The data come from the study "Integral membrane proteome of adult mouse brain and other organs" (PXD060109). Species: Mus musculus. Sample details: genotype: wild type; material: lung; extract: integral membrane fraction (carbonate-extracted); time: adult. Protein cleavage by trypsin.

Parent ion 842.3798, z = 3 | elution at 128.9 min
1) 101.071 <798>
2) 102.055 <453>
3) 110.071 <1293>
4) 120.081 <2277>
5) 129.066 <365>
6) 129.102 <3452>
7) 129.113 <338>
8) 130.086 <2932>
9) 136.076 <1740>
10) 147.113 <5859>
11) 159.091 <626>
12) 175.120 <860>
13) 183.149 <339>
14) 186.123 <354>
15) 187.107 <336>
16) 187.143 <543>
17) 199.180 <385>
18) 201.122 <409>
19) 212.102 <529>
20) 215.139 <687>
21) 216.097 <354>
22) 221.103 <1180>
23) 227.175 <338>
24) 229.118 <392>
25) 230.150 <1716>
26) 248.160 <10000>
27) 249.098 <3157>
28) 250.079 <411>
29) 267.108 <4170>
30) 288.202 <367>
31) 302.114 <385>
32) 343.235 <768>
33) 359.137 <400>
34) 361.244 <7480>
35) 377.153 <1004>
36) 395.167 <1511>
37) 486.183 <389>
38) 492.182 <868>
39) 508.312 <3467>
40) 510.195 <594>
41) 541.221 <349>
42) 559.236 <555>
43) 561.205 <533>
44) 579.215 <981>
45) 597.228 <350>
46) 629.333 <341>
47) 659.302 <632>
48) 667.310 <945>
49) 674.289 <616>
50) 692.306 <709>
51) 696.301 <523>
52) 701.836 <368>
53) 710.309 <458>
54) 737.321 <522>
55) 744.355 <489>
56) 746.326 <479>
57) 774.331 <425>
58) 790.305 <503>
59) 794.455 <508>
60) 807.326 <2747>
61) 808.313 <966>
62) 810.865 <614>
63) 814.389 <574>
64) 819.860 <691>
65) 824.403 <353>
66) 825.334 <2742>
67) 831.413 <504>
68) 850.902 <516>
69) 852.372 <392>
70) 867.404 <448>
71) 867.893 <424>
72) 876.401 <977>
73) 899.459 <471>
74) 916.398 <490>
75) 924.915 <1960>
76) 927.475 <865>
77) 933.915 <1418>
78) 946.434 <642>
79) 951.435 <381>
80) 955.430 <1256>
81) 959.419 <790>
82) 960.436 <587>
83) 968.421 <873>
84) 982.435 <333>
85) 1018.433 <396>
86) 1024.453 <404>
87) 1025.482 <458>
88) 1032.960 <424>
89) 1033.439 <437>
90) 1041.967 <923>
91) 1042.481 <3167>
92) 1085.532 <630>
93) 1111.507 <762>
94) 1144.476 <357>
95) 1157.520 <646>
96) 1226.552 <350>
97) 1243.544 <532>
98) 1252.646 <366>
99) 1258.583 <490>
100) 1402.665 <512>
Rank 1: EHQDSLDPNSPRDFIDC(+47.98)FLTK (90%)
Mods: trioxidation on C17
Precursor mass error: -0.0 ppm
From protein: Cytochrome P450 2F2 (Cyp2f2, P33267)
Location: 251-271
Taxon: Mus musculus
Order taken from the database: E1-H2, P8-S10, P11-D13
Matched peaks:
ion	m/z
y1	147.113
y2	248.160
y3	361.244
y4	508.312
y5	659.302
y6	774.331
y11	1402.665
y11++	701.836
y14++	850.902
b2	267.108
b3	395.167
b4	510.195
b5	597.228
b6	710.309
b7	825.334
b13++	746.326
b14++	819.860
b15++	876.401
b16++	933.915
y1-H2O	129.102
y1-NH3	130.086
y2-H2O	230.150
y3-H2O	343.235
b2-H2O	249.098
b3-H2O	377.153
b4-H2O	492.182
b5-H2O	579.215
b7-H2O	807.326
b7-NH3	808.313
b13-H2O++	737.321
b15-H2O++	867.404
b15-NH3++	867.893
b16-H2O++	924.915
a1	102.055
int(LT-CO)	187.143
int(SL)	201.122
int(PN)	212.102
int(LT)	215.139
int(LD)	229.118
int(PNSPRD)	667.310
imm Q	101.071
imm H	110.071
imm F	120.081
imm R	129.113